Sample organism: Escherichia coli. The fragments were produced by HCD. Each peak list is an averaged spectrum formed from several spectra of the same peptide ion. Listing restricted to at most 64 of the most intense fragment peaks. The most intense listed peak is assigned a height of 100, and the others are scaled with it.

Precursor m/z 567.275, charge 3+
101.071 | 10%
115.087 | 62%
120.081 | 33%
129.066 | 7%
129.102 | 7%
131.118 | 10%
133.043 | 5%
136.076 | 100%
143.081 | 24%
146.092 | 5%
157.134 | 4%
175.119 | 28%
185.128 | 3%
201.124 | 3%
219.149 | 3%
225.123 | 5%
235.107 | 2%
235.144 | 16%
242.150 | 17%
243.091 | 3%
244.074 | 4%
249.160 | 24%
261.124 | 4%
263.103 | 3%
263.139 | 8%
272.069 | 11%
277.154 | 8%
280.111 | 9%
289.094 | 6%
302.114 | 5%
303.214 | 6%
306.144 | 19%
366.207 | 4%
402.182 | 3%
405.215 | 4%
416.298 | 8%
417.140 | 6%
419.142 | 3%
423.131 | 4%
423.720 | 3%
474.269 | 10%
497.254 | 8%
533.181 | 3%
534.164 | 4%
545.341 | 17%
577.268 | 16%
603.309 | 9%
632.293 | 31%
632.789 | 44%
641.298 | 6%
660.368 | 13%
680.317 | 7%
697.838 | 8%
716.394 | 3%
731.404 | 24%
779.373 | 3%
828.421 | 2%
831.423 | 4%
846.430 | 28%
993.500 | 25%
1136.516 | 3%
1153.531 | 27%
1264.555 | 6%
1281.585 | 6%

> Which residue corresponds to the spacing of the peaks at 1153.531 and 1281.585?
Between the peaks lies a gap of 128.054, matching glutamine (Q), for which the residue mass is 128.059.

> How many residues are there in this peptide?
A total of 13 residues.

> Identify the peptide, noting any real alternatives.
(carb)-VYLQC(cam)FDADELKR (99%)

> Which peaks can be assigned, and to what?
175.119: y1 | 303.214: y2 | 416.298: y3 | 545.341: y4 | 660.368: y5 | 731.404: y6 | 366.207: y6(2+) | 846.430: y7 | 423.720: y7(2+) | 993.500: y8 | 497.254: y8(2+) | 1153.531: y9 | 577.268: y9(2+) | 1281.585: y10 | 641.298: y10(2+) | 697.838: y11(2+) | 779.373: y12(2+) | 143.081: b1 | 306.144: b2 | 828.421: y7-H2O | 1264.555: y10-NH3 | 632.293: y10-H2O(2+) | 632.789: y10-NH3(2+) | 115.087: a1 | 235.107: internal FD-CO | 242.150: internal LQ | 249.160: internal YL-CO | 263.103: internal FD | 277.154: internal YL | 289.094: internal QC(cam) | 402.182: internal LQC(cam) | 405.215: internal YLQ | 423.131: internal C(cam)FD | 101.071: imm. Q | 120.081: imm. F | 133.043: imm. C(cam) | 136.076: imm. Y